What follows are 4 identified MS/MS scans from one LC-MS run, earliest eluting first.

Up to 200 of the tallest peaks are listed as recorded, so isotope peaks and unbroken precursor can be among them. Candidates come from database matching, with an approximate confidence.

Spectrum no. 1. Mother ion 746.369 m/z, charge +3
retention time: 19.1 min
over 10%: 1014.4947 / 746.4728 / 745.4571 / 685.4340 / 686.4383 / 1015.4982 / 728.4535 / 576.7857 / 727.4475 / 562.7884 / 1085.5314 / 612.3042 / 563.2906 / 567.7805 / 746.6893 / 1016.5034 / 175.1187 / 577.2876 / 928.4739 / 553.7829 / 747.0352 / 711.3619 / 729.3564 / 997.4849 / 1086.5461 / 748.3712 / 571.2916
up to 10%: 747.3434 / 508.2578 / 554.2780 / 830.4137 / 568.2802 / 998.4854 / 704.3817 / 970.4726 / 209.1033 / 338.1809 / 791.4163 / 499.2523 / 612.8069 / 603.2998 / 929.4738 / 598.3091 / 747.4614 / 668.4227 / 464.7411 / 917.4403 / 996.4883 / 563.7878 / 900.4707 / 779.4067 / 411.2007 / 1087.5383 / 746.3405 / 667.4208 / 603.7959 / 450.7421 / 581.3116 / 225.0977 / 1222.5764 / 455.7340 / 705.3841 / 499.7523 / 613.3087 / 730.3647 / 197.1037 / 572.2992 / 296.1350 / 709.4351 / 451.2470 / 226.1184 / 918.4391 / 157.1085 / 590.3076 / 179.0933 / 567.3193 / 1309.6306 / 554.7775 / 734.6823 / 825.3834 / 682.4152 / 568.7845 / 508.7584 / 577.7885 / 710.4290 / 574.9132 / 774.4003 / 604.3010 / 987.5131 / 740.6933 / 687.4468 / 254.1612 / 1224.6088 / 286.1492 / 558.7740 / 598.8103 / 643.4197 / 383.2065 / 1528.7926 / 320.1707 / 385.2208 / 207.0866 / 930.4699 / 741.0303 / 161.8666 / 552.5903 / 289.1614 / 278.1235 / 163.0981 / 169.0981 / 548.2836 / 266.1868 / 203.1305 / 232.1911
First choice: RPELAHSHSHAPSTGTPAGGNR (99%)
Calculated mass: 2236.0846 Da
Bonds covered: 15 of 21
Peaks accounted for:
y1-H2O 157.1085
internal-AP 169.0981
y1 175.1187
internal-HS-CO 197.1037
internal-HS-H2O 207.0866
internal-AH 209.1033
internal-HS 225.0977
internal-PAG 226.1184
b2 254.1612
internal-AHS-H2O 278.1235
y6++ 286.1492
y2 289.1614
internal-AHS 296.1350
b3 383.2065
b8-H2O++ 455.7340
b8++ 464.7411
b9-H2O++ 499.2523
b9-H2O++ isotope 499.7523
b9++ 508.2578
b9++ isotope 508.7584
internal-PELAH 548.2836
b5 567.3193
b10-H2O++ 567.7805
b10-H2O++ isotope 568.2802
b10-H2O++ 2nd isotope 568.7845
y6 571.2916
y6 isotope 572.2992
b10++ 576.7857
b10++ isotope 577.2876
b10++ 2nd isotope 577.7885
b11-H2O++ 603.2998
b11-H2O++ isotope 603.7959
b11-H2O++ 2nd isotope 604.3010
b11++ 612.3042
b11++ isotope 612.8069
b11++ 2nd isotope 613.3087
b6 704.3817
b6 isotope 705.3841
y8-H2O 711.3619
y8 729.3564
y8 isotope 730.3647
prec-NH3+++ 740.6933
prec-NH3+++ isotope 741.0303
b7 791.4163
b16-NH3++ 825.3834
y9 830.4137
y10 917.4403
y10 isotope 918.4391
b8 928.4739
b8 isotope 929.4738
b8 2nd isotope 930.4699
y11-H2O 996.4883
b9-H2O 997.4849
b9-H2O isotope 998.4854
y11 1014.4947
y11 isotope 1015.4982
y11 2nd isotope 1016.5034
y12 1085.5314
y13 1222.5764
y14 1309.6306

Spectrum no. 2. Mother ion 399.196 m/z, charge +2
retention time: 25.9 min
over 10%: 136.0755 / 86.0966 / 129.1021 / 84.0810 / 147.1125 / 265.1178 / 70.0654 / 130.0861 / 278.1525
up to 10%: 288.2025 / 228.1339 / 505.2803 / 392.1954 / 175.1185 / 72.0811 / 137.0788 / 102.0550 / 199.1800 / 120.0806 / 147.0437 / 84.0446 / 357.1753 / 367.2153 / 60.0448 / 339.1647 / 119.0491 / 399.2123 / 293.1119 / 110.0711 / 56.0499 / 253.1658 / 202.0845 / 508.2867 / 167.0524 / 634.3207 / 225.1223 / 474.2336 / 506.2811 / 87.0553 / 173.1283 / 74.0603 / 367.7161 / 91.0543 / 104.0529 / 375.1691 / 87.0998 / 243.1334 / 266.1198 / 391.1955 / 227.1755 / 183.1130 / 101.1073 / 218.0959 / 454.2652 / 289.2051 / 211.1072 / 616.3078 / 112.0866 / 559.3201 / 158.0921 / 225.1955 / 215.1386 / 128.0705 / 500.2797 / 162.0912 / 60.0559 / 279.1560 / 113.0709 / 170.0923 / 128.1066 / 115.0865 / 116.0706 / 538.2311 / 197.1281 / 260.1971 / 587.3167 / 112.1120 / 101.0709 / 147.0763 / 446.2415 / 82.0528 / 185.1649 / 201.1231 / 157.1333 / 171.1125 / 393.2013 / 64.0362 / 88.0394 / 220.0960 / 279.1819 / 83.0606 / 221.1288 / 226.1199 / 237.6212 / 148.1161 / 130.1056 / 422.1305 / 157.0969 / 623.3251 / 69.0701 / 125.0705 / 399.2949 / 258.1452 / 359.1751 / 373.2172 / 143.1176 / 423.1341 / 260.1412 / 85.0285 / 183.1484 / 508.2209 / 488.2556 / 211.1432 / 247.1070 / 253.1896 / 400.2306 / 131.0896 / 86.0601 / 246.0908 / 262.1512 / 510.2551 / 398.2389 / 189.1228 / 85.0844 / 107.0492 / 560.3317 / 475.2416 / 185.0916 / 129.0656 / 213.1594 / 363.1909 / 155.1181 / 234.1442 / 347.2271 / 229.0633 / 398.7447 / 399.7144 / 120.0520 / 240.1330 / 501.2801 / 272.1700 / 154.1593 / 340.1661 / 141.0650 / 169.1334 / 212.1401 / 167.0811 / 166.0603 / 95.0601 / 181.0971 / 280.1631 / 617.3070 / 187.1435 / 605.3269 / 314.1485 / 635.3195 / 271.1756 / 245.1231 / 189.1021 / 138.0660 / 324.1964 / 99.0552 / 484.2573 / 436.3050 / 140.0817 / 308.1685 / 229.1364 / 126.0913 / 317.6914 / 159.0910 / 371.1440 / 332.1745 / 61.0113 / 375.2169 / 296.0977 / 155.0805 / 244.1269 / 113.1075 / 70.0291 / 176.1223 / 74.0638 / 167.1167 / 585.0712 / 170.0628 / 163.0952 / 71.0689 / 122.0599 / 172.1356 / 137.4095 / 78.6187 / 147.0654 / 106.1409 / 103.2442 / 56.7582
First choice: AVGEYMK (90%)
Calculated mass: 796.3789 Da
Bonds covered: 5 of 6
Peaks accounted for:
imm V 72.0811
imm E-H2O 84.0446
imm K-NH3 84.0810
imm K-NH3 isotope 85.0844
imm K 101.1073
imm E 102.0550
imm M 104.0529
y1-H2O 129.1021
y1-NH3 130.0861
y1-H2O isotope 130.1056
y1-NH3 isotope 131.0896
imm Y 136.0755
imm Y isotope 137.0788
a2 143.1176
y1 147.1125
y1 isotope 148.1161
b2 171.1125
b3 228.1339
b3 isotope 229.1364
y2-H2O 260.1412
y2 278.1525
y2 isotope 279.1560
b4-H2O 339.1647
b4-H2O isotope 340.1661
b4 357.1753

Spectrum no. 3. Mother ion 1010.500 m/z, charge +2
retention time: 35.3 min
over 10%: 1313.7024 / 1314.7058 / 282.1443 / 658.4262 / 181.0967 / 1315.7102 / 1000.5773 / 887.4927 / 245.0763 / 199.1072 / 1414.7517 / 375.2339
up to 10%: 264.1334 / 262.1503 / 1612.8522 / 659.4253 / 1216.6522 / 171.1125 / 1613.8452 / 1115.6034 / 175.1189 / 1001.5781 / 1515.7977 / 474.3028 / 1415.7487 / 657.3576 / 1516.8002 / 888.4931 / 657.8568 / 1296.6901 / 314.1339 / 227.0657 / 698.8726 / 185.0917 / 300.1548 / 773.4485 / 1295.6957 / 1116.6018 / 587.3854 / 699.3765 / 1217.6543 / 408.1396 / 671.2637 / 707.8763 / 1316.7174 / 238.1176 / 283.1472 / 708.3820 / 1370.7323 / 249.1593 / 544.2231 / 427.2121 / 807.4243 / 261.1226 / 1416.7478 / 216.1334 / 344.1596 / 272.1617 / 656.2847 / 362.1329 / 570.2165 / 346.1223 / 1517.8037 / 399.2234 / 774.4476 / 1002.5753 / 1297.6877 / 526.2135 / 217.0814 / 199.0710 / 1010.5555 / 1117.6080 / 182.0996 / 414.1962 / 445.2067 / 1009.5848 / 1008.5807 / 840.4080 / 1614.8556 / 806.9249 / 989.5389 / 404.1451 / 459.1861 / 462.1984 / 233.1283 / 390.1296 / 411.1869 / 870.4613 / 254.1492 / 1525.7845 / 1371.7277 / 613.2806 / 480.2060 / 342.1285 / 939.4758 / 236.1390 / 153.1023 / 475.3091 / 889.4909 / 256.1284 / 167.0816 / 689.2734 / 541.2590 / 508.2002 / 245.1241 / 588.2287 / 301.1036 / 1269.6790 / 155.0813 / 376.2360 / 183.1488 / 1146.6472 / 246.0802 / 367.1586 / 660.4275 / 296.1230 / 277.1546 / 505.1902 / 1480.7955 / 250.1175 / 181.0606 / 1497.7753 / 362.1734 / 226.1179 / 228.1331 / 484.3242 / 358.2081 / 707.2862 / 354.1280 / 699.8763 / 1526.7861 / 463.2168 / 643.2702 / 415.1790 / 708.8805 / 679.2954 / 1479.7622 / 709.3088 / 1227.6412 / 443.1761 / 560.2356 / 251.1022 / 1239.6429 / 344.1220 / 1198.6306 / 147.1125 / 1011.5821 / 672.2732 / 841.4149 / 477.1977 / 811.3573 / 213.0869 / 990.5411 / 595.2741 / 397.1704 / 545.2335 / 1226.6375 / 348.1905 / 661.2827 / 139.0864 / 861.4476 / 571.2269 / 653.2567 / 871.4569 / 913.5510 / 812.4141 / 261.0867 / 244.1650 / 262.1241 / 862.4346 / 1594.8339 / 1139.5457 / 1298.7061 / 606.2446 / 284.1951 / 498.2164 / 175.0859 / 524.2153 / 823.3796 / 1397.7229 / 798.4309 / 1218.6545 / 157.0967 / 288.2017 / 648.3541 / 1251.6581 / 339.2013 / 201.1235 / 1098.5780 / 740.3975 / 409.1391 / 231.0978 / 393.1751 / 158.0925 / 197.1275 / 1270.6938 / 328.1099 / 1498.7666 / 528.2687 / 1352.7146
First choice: EDYPTTPTDINDALVISR (99%)
Calculated mass: 2018.9797 Da
Bonds covered: 16 of 17
Peaks accounted for:
y1-NH3 158.0925
internal-PT-CO 171.1125
y1 175.1189
internal-PT-H2O 181.0967
internal-PT-H2O isotope 182.0996
internal-PT 199.1072
internal-IS 201.1235
a2 217.0814
b2-H2O 227.0657
internal-IN 228.1331
internal-YP-CO 233.1283
b2 245.0763
y2-NH3 245.1241
b2 isotope 246.0802
internal-YP 261.1226
internal-YP isotope 262.1241
y2 262.1503
internal-PTT-H2O 282.1443
internal-PTT-H2O isotope 283.1472
internal-ALV 284.1951
internal-PTD-H2O 296.1230
internal-PTT 300.1548
internal-PTD 314.1339
internal-YPT-H2O 344.1596
y3-NH3 358.2081
internal-YPT 362.1734
y3 375.2339
y3 isotope 376.2360
b3-H2O 390.1296
internal-DALV 399.2234
b3 408.1396
b3 isotope 409.1391
internal-INDA 414.1962
internal-TPTD 415.1790
internal-YPTT 463.2168
y4 474.3028
y4 isotope 475.3091
a4 477.1977
b4 505.1902
internal-PTDIN 541.2590
y5 587.3854
b5-H2O 588.2287
b5 606.2446
internal-PTTPTD 613.2806
y12-H2O++ 648.3541
internal-PTDIND 656.2847
y12++ 657.3576
y12++ isotope 657.8568
y6 658.4262
y6 isotope 659.4253
y6 2nd isotope 660.4275
a6 679.2954
b6-H2O 689.2734
y13-H2O++ 698.8726
y13-H2O++ isotope 699.3765
y13-H2O++ 2nd isotope 699.8763
b6 707.2862
y13++ 707.8763
y13++ isotope 708.3820
y13++ 2nd isotope 708.8805
y7 773.4485
y7 isotope 774.4476
y15++ 806.9249
y15++ isotope 807.4243
y8-NH3 870.4613
y8-NH3 isotope 871.4569
y8 887.4927
y8 isotope 888.4931
y8 2nd isotope 889.4909
y9 1000.5773
y9 isotope 1001.5781
y9 2nd isotope 1002.5753
y10-NH3 1098.5780
y10 1115.6034
y10 isotope 1116.6018
y10 2nd isotope 1117.6080
y11-H2O 1198.6306
y11 1216.6522
y11 isotope 1217.6543
y11 2nd isotope 1218.6545
y12-H2O 1295.6957
y12-H2O isotope 1296.6901
y12-H2O 2nd isotope 1297.6877
y12 1313.7024
y12 isotope 1314.7058
y12 2nd isotope 1315.7102
y12 3rd isotope 1316.7174
y13-NH3 1397.7229
y13 1414.7517
y13 isotope 1415.7487
y13 2nd isotope 1416.7478
y14-H2O 1497.7753
y14-H2O isotope 1498.7666
y14 1515.7977
y14 isotope 1516.8002
y14 2nd isotope 1517.8037
y15-H2O 1594.8339
y15 1612.8522
y15 isotope 1613.8452
y15 2nd isotope 1614.8556

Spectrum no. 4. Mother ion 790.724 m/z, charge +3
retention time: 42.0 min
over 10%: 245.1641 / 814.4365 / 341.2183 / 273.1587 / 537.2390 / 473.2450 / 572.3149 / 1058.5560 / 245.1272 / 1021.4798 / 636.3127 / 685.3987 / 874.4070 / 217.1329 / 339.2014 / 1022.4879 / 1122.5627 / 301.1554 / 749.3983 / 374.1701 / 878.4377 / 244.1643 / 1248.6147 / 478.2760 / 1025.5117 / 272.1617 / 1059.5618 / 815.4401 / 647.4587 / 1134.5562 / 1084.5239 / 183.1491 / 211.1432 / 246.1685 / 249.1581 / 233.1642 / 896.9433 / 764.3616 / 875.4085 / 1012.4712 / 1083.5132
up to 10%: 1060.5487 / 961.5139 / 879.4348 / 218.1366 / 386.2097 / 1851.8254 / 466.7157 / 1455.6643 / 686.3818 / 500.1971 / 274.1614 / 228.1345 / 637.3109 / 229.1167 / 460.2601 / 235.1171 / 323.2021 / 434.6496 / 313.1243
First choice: TGEETKDLFINPFELVSQM[Oxidation]R (90%)
Calculated mass: 2369.1573 Da
Bonds covered: 9 of 19
Peaks accounted for:
internal-PFE 374.1701
y4-CH4SO 473.2450
b5-H2O 500.1971
y4 537.2390
y5-CH4SO 572.3149
y5 636.3127
y5 isotope 637.3109
y6-CH4SO 685.3987
y6 749.3983
y7-CH4SO 814.4365
y7-CH4SO isotope 815.4401
b8 874.4070
b8 isotope 875.4085
y7 878.4377
y7 isotope 879.4348
y8-CH4SO 961.5139
b9 1021.4798
b9 isotope 1022.4879
y8 1025.5117
y9-CH4SO 1058.5560
y9-CH4SO isotope 1059.5618
y9 1122.5627
b10 1134.5562
b11 1248.6147

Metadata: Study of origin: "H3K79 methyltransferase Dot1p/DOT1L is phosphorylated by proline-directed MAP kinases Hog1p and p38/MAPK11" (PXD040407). Sample organism: Saccharomyces cerevisiae. Recorded for this sample: material: purified Dot1p protein (gel band). The peptides result from digestion with trypsin. Instrument for these spectra: Q Exactive HF.